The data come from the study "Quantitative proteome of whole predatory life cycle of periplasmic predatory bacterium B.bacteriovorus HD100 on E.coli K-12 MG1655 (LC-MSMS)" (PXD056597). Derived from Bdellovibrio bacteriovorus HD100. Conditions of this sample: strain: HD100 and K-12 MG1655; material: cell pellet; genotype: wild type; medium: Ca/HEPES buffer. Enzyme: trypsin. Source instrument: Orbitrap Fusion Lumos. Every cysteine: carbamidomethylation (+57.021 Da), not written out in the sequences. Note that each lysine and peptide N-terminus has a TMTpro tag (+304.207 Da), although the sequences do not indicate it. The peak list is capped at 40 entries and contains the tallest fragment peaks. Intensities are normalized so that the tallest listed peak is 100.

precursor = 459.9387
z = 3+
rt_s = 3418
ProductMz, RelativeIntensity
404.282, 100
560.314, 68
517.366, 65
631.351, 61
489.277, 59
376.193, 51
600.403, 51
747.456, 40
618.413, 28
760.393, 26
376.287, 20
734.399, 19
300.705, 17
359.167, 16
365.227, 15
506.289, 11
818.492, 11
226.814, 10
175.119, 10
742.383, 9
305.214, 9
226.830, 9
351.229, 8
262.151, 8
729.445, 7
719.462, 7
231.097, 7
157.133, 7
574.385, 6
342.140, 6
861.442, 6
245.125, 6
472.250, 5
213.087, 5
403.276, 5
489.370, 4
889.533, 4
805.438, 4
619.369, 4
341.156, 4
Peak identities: 175.119 y1 +R; 262.151 y2 +S; 376.193 y3 +N; 489.277 y4 +I; 560.314 y5 +A; 631.351 y6 +A; 760.393 y7 +E; 861.442 y8 +T; 404.282 b1 +V; 517.366 b2 +L; 618.413 b3 +T; 747.456 b4 +E; 818.492 b5 +A; 889.533 b6 +A; 245.125 y2-NH3; 359.167 y3-NH3; 472.250 y4-NH3; 742.383 y7-H2O; 600.403 b3-H2O; 729.445 b4-H2O; 376.287 a1; 489.370 a2; 719.462 a4; 213.087 TE-H2O internal; 231.097 TE internal; 305.214 cleaved tag
Ranking:
  VLTEAAINSR (prob. 99%)
Modified residues: only the fixed ones | Share of listed intensity explained: 85% | From protein: DNA-directed RNA polymerase subunit beta' (rpoC, Q6MJ10) | Protein positions: 1311-1320 | Order not fixed by the main ion series: none